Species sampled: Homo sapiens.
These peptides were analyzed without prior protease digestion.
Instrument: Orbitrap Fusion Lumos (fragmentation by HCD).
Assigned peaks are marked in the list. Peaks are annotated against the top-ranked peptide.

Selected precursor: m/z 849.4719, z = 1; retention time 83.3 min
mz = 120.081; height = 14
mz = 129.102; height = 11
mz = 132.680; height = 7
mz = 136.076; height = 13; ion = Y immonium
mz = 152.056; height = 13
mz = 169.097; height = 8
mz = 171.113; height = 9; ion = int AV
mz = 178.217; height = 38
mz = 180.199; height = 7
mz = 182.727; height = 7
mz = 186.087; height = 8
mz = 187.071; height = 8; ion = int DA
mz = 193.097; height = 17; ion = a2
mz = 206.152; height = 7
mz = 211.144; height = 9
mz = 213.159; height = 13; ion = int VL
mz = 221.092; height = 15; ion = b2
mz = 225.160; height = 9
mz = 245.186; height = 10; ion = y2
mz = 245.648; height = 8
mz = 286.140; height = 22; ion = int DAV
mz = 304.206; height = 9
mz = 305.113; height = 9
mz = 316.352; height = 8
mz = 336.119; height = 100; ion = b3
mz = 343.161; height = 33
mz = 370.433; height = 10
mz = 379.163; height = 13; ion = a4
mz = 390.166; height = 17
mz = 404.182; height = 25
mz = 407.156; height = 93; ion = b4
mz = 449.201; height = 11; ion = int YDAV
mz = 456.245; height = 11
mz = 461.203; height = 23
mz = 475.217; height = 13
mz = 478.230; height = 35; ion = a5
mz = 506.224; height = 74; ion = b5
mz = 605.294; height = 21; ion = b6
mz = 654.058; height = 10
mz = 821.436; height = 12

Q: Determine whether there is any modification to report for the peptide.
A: Nope.

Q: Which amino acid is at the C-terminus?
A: That is leucine or isoleucine (L/I).

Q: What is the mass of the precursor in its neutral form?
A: Neutral mass = 1 × (m/z − 1.00728) = 848.465 Da.

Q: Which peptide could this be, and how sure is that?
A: GYDAVVLL (prob. 0.98)